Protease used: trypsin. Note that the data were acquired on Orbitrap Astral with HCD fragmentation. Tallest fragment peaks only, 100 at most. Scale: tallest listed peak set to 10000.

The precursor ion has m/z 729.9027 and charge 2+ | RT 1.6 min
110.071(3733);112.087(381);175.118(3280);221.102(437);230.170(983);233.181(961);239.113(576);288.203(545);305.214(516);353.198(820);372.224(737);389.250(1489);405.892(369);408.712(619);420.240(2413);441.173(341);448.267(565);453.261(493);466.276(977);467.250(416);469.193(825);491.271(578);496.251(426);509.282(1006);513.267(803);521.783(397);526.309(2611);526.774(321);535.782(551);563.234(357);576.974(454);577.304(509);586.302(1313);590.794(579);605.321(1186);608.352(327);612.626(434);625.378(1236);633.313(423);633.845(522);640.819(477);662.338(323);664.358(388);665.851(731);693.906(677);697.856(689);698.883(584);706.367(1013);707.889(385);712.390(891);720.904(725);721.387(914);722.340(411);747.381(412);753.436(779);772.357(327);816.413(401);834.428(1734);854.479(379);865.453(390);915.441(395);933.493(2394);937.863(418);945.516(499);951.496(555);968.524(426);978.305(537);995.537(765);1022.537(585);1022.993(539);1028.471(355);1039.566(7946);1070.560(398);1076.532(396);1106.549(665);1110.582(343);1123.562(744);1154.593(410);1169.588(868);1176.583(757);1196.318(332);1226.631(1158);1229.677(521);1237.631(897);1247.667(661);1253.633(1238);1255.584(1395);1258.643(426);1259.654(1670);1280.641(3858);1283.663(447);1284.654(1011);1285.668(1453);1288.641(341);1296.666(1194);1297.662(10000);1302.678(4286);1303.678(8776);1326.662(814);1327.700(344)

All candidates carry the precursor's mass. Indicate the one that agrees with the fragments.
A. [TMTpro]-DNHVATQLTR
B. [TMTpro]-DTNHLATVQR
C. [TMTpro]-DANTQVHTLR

Option C, [TMTpro]-DANTQVHTLR.

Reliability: very high, 99%
Peaks accounted for:
Imm-H: 110.07
Imm-R-NH3: 112.09
y1: 175.12
y2: 288.20
whole tag: 305.21
y3-NH3: 372.22
y3: 389.25
b1: 420.24
b2: 491.27
y4-NH3: 509.28
y4: 526.31
b7-H2O^2+: 526.77
b7^2+: 535.78
b8-H2O^2+: 577.30
b8^2+: 586.30
b3: 605.32
y5-NH3: 608.35
y5: 625.38
b9-H2O^2+: 633.85
b4: 706.37
p-H2O^2+: 720.90
p-NH3^2+: 721.39
y6: 753.44
b5-H2O: 816.41
b5: 834.43
y7: 854.48
b6: 933.49
y8-NH3: 951.50
y8: 968.52
y9-NH3: 1022.54
y9: 1039.57
b7: 1070.56